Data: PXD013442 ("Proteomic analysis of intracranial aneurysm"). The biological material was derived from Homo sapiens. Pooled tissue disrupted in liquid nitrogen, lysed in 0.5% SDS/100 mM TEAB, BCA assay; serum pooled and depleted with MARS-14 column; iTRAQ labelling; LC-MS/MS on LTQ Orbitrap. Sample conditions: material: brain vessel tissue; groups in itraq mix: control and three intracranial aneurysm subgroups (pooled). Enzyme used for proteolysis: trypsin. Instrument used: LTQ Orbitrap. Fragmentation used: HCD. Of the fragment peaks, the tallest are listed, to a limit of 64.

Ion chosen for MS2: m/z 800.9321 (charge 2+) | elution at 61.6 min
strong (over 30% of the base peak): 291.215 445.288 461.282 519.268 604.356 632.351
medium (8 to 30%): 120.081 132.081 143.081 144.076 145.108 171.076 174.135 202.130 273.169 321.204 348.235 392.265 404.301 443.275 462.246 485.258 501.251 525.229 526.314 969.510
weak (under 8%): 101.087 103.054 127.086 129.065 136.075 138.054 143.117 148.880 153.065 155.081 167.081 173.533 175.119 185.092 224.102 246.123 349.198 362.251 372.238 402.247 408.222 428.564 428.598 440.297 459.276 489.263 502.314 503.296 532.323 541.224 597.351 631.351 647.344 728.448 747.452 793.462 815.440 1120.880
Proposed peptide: (itraq4)-GFP(ox)GLPGPSGEPGK(itraq4), 0.90
Modified residues: an iTRAQ 4-plex tag on the N-terminus, oxidation on P3 and an iTRAQ 4-plex tag on K14; Calculated monoisotopic mass: 1599.8500 Da; Precursor mass error: -0.2 ppm; Bonds covered: 10 of 13; Measured neutral mass: 1599.850 Da
Fragment matches: 120.081: imm(F) | 127.086: PG-28 internal | 143.081: P(ox)G-28 internal | 145.108: whole tag | 155.081: PG internal | 167.081: PS-18 internal | 171.076: P(ox)G internal | 174.135: a1 | 185.092: PS internal | 202.130: b1 | 291.215: y1 | 321.204: a2 | 348.235: y2 | 349.198: b2 | 408.222: y7^2 | 445.288: y3 | 462.246: b3 | 485.258: y9^2 | 519.268: b4 | 525.229: PGPSGE internal | 604.356: a5 | 631.351: y5 | 632.351: b5 | 815.440: y7 | 969.510: y9